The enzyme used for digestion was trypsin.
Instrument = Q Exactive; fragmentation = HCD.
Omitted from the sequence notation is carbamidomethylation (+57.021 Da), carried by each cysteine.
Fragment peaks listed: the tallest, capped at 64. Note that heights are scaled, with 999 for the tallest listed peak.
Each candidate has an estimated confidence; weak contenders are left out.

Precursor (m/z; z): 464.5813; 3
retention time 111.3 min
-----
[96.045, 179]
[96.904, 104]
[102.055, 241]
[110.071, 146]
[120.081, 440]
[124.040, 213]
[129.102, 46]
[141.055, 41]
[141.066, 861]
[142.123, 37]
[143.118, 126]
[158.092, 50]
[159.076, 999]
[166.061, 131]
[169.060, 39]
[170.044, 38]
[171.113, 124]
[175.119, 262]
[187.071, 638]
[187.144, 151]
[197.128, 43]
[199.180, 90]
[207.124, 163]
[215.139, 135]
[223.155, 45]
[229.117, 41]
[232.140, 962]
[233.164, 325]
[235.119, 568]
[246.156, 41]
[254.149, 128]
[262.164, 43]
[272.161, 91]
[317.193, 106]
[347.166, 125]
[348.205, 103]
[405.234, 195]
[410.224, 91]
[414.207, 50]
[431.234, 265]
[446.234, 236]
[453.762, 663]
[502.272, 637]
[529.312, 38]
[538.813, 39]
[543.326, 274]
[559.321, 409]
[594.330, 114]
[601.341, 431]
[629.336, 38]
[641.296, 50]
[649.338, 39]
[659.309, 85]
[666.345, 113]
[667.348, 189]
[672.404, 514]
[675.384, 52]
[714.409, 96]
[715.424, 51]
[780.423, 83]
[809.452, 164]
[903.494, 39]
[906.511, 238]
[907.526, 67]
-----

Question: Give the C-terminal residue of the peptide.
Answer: Residue: arginine (R).

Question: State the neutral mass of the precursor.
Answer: The m/z less the proton mass (1.00728), all multiplied by 3, is 1390.722 Da.

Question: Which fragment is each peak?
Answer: 159.076 = a2; 232.140 = y2; 453.762 = y8 2+; 187.071 = b2; 235.119 = int(PH); 672.404 = y6; 559.321 = y5; 175.119 = y1; 102.055 = immonium E; 906.511 = y8; 446.234 = y4; 405.234 = y7 2+; 809.452 = y7; 207.124 = int(PH-CO); 110.071 = immonium H; 143.118 = int(GL-CO); 347.166 = y3; 171.113 = int(GL); 594.330 = y11-H2O 2+; 348.205 = int(LPH); 675.384 = int(PHLIVD); 158.092 = y1-NH3; 538.813 = y10 2+; 169.060 = b2-H2O

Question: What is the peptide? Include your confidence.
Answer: GEEGLPHLIVDGR (0.99)